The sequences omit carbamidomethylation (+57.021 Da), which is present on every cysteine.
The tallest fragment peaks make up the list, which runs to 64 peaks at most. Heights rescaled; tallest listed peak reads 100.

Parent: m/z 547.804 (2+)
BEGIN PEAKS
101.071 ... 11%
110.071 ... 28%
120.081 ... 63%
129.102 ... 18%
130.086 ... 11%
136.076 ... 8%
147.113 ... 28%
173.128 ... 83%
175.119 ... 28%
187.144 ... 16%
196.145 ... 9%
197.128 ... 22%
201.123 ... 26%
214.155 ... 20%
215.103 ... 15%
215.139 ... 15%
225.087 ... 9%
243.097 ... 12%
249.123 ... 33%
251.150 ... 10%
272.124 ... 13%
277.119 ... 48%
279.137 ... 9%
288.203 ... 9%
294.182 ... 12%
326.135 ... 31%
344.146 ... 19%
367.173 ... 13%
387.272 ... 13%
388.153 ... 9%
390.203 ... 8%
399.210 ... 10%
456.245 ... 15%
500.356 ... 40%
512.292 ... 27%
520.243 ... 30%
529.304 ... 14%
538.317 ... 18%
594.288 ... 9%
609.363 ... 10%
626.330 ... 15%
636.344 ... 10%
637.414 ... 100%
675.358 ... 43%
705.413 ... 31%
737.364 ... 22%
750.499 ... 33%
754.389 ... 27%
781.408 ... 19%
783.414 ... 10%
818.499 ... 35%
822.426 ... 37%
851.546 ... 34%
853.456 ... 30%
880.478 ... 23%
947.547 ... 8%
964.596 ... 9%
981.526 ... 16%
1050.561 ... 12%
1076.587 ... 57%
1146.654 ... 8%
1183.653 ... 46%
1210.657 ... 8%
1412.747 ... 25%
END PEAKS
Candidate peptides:
1. QLVQNAFFK (confident, 99%)
Modifications: none; Explained intensity: 21%; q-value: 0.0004; Neutral mass: 1093.593 Da; Residues whose order the peaks leave open: Q1-L2, A6-F7
Peak labels: y1 +K = 147.113, y2 +F = 294.182, y4 +AF = 512.292, y5 +N = 626.330, y6 +Q = 754.389, y7 +V = 853.456, y1-H2O = 129.102, y1-NH3 = 130.086, y6-NH3 = 737.364, b6-H2O = 636.344, b7-H2O = 783.414, a1 = 101.071, a2 = 214.155, imm F = 120.081

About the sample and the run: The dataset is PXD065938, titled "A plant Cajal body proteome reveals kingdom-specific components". The sample analysed here came from Nicotiana benthamiana. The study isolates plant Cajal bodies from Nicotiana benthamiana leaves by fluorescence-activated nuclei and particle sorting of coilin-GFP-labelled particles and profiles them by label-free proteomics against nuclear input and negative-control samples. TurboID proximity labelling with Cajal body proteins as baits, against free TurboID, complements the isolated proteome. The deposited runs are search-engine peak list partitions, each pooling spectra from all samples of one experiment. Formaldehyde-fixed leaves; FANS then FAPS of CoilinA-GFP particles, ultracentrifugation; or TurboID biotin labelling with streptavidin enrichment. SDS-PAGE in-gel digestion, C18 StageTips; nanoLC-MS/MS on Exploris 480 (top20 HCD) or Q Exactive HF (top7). Proteins were digested with trypsin. Fragment peaks have been charge-reduced to 1+ wherever their charge could be determined.